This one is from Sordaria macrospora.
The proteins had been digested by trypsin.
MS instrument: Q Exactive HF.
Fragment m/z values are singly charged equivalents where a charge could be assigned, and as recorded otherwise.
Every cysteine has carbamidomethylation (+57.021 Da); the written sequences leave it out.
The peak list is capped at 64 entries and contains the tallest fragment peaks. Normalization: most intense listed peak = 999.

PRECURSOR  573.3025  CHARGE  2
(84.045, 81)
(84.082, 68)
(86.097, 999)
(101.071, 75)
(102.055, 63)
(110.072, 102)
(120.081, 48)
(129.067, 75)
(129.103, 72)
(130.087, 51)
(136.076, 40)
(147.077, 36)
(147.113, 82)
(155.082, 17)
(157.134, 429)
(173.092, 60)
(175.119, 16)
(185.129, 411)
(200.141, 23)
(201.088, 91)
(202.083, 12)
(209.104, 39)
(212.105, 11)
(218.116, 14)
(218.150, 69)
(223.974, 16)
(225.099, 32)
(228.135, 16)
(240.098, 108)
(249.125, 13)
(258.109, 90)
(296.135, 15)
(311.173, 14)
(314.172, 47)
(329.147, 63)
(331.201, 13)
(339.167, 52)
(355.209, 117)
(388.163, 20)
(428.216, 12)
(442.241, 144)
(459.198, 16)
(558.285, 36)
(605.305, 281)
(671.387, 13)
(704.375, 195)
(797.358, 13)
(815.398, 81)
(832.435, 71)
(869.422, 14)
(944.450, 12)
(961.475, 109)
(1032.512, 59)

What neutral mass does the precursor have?
1144.590 Da, which is the difference m/z − 1.00728 multiplied by 2.

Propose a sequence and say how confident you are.
IAEQVYSHAK
Chance of being right: 99%

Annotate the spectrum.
{"immonium E-H2O": 84.045, "immonium K-NH3": 84.082, "immonium L/I": 86.097, "immonium Q": 101.071, "immonium E": 102.055, "immonium H": 110.072, "y(1)-H2O": 129.103, "y(1)-NH3": 130.087, "immonium Y": 136.076, "y(1)": 147.113, "a(2)": 157.134, "int AE-CO": 173.092, "b(2)": 185.129, "y(2)-H2O": 200.141, "int AE": 201.088, "int HA": 209.104, "y(2)": 218.150, "int SH": 225.099, "int QV": 228.135, "int EQ-H2O": 240.098, "int EQ": 258.109, "int SHA": 296.135, "b(3)": 314.172, "int AEQ": 329.147, "y(3)": 355.209, "int YSH": 388.163, "int AEQV": 428.216, "y(4)": 442.241, "int YSHA": 459.198, "y(5)": 605.305, "y(7)": 832.435, "y(8)-NH3": 944.450, "y(8)": 961.475, "y(9)": 1032.512}

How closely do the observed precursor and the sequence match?
m/z (calc) = 573.3011; error = +2.4 ppm.